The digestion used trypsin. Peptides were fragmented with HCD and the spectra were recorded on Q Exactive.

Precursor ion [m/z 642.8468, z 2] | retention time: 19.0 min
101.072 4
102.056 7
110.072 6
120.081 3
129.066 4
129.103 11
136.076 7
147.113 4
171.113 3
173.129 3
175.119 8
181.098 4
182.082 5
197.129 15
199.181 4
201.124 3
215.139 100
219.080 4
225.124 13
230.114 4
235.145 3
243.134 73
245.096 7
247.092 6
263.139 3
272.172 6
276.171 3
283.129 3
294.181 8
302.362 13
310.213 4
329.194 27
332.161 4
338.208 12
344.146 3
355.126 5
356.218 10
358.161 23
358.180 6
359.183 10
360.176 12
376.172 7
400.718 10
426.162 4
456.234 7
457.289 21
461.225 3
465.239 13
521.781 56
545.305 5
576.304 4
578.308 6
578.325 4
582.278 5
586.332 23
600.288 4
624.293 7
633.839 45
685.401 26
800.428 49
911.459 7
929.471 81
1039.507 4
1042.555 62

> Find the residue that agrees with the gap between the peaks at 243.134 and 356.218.
The difference is 113.084, which corresponds to leucine or isoleucine (L/I), residue mass 113.084.

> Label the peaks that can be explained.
{"y1+": 175.12, "y2+": 272.17, "y3+": 329.19, "y4+": 457.29, "y5+": 586.33, "y6+": 685.40, "y7+": 800.43, "y7++": 400.72, "y8+": 929.47, "y8++": 465.24, "y9+": 1042.56, "y9++": 521.78, "y10++": 578.33, "b2+": 243.13, "b3+": 356.22, "b5+": 600.29, "y8-H2O+": 911.46, "y8-H2O++": 456.23, "b2-H2O+": 225.12, "b3-H2O+": 338.21, "b5-H2O+": 582.28, "a1+": 102.06, "a2+": 215.14, "precursor-H2O++": 633.84, "EDV internal": 344.15, "IED internal": 358.16}

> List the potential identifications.
EIIEDVEKGPR - very strong, 99%

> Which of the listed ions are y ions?
y1, y2, y3, y4, y5, y6, y7, y8, y9 and y10.

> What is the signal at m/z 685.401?
m/z 685.401: y6+, the last 6 residues (VEKGPR), charge 1+.

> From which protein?
Electron transfer flavoprotein-ubiquinone oxidoreductase (C3928_06430, A0A2S6EZ04), residues 494 to 504; number of other genes with the same peptide: 3.